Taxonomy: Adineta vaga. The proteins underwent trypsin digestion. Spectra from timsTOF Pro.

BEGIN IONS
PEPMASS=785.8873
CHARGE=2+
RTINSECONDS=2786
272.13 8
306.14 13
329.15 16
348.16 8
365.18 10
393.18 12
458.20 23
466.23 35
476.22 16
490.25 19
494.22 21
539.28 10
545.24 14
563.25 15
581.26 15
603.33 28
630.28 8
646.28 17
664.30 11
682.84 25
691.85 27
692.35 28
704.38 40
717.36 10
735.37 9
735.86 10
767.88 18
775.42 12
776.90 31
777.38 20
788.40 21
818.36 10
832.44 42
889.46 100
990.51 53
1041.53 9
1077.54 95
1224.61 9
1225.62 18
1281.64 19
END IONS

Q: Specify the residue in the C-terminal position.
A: K = lysine.

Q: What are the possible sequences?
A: TSTGFSTGGATLDDIK (confidence 99%)

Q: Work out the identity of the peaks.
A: b3-H2O (272.13); int. TGF (306.14); b4-H2O (329.15); int. STGF (393.18); a5 (466.23); b5-H2O (476.22); y4 (490.25); b5 (494.22); y11²⁺ (539.28); b6-H2O (563.25); b6 (581.26); y5 (603.33); b7-H2O (664.30); y14-H2O²⁺ (682.84); y14²⁺ (691.85); y14²⁺ 13C (692.35); y6 (704.38); y15²⁺ (735.37); y7 (775.42); y8 (832.44); y9 (889.46); y10 (990.51); y11 (1077.54); y12 (1224.61); y13 (1281.64)

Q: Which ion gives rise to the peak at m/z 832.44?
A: You are looking at y8 at m/z 832.44, which corresponds to the last 8 residues (GATLDDIK), charge 1+.

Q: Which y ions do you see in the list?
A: y4, y5, y6, y7, y8, y9, y10, y11, y12, y13, y14 and y15.